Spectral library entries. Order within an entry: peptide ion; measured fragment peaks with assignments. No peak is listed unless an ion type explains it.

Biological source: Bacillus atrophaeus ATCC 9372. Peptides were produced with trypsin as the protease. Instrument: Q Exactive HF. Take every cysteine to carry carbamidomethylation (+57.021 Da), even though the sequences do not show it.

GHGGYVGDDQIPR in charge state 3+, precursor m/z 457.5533
101.071=4% Imm-Q,
110.072=11% Imm-H,
136.076=16% Imm-Y,
136.589=3% y2++,
145.061=3% internal GD-CO,
158.092=3% y1-NH3+,
167.092=5% a2+,
173.056=13% internal GD,
175.119=30% y1+,
195.088=17% b2+,
203.066=4% internal DD-CO,
216.096=2% internal DQ-CO,
231.061=6% internal DD,
244.093=11% internal DQ,
252.108=5% b3+,
254.158=3% y2-H2O+,
255.145=18% y2-NH3+,
272.170=100% y2+,
288.080=9% internal GDD,
291.120=4% b4-H2O+,
306.158=6% y5-NH3++,
309.132=10% b4+,
359.118=3% internal DDQ,
363.176=7% y6-H2O++,
367.244=2% y3-H2O+,
368.226=3% y3-NH3+,
377.183=2% internal GGYV,
385.255=47% y3+,
416.138=3% internal GDDQ,
444.199=22% a5+,
454.184=4% b5-H2O+,
472.193=58% b5+,
495.305=4% y4-H2O+,
496.288=23% y4-NH3+,
513.314=37% y4+,
543.267=10% a6+,
553.251=7% b6-H2O+,
571.260=33% b6+,
611.317=6% y5-NH3+,
743.370=13% y6+,
782.372=8% y7-H2O+,
800.387=30% y7+,
840.323=3% b9-H2O+,
858.334=3% b9+,
968.378=5% b10-H2O+,
986.391=7% b10+
Reliability: very strong, 99%

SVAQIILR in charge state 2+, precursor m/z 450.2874
72.081=38% Imm-V,
84.045=6% Imm-Q-NH3,
86.097=19% Imm-L/I,
101.071=5% Imm-Q,
143.118=6% internal VA-CO,
158.092=3% y1-NH3+,
159.113=100% a2+,
171.113=3% internal VA,
175.119=17% y1+,
187.107=36% b2+,
199.181=3% internal II-CO,
200.102=12% internal AQ,
227.177=1% internal II,
240.134=2% b3-H2O+,
258.144=5% b3+,
271.175=3% y2-NH3+,
288.204=6% y2+,
313.186=4% internal AQI,
384.262=2% y3-NH3+,
401.285=13% y3+,
514.371=28% y4+,
625.400=5% y5-NH3+,
642.427=13% y5+,
696.441=3% y6-NH3+,
713.466=49% y6+
Reliability: very strong, 99%

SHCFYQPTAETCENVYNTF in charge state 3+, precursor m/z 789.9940
166.086=31% y1+,
225.097=30% b2+,
249.123=22% y2-H2O+,
267.133=30% y2+,
363.165=21% y3-H2O+,
364.148=9% y3-NH3+,
379.160=11% internal YNT,
381.174=13% y3+,
385.126=22% b3+,
399.184=13% internal PTAE,
404.123=10% internal CEN,
503.191=10% internal CENV,
511.210=7% b8++,
526.228=8% y4-H2O+,
532.192=32% b4+,
546.724=5% b9++,
599.224=8% internal CFYQ,
667.261=14% a5+,
695.257=38% b5+,
795.317=11% a6+,
805.296=6% b6-H2O+,
806.296=7% b6-NH3+,
823.315=100% b6+,
903.346=12% b7-NH3+,
1003.399=14% b8-H2O+,
1021.425=8% b8+,
1092.456=7% b9+,
1093.452=8% b9+ isotope
Reliability: very strong, 99%